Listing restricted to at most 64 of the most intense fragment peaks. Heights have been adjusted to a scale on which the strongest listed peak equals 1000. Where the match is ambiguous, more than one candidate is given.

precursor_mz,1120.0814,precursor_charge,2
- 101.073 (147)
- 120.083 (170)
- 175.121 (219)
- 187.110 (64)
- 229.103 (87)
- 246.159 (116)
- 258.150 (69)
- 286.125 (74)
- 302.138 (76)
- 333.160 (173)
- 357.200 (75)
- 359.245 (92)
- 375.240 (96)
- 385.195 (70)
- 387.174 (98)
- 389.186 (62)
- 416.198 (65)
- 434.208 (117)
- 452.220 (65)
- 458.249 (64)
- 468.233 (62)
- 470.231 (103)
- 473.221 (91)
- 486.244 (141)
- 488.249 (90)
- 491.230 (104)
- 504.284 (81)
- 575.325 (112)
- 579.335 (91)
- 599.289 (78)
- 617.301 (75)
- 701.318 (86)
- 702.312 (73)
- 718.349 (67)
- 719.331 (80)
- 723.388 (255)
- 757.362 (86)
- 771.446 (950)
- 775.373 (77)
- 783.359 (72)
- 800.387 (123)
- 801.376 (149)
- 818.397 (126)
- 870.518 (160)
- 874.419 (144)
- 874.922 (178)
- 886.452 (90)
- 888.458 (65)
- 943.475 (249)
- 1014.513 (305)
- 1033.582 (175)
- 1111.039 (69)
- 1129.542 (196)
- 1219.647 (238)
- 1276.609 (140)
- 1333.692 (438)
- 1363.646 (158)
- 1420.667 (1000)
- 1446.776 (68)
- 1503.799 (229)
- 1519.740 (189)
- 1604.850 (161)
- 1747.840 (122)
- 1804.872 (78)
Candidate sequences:
1) SVAETFTGINGEYVPVAETVR - 99%
Modifications: none
Elemental formula: C99H155N25O34
Monoisotopic mass: 2238.1168 Da
Precursor mass error: +14.0 ppm
Matched intensity: 38%
Backbone bonds with an ion: 14 of 20
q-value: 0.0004
Observed mass: 2238.148 Da
Cleavage: one end was not made by the enzyme
Residues whose order the peaks leave open: S1-V2, E4-F6, G11-E12, P15-V16, T19-V20
Peaks accounted for:
- y1 +R, 175.121
- y3 +TV, 375.240
- y4 +E, 504.284
- y5 +A, 575.325
- y7 +PV, 771.446
- y8 +V, 870.518
- y9 +Y, 1033.582
- y11 +GE, 1219.647
- y12 +N, 1333.692
- y13 +I, 1446.776
- y14 +G, 1503.799
- y15 +T, 1604.850
- b2 +SV, 187.110
- b3 +A, 258.150
- b5-H2O, 470.231
- b6-H2O, 617.301
- b7-H2O, 718.349
- b8-H2O, 775.373
- b9-H2O, 888.458
- internal AET, 302.138
- F immonium, 120.083

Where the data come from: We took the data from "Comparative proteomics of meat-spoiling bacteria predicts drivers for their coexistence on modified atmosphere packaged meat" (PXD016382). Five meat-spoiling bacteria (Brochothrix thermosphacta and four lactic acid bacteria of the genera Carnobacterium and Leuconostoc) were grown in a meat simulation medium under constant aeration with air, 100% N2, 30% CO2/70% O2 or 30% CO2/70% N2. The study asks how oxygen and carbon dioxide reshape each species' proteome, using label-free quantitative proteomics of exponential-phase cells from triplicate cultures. Recorded for this sample: material: bacterial cells; medium: meat simulation medium; time: exponential growth phase. Protease for the digest: trypsin. Instrument: Q Exactive HF-X (fragmentation by HCD).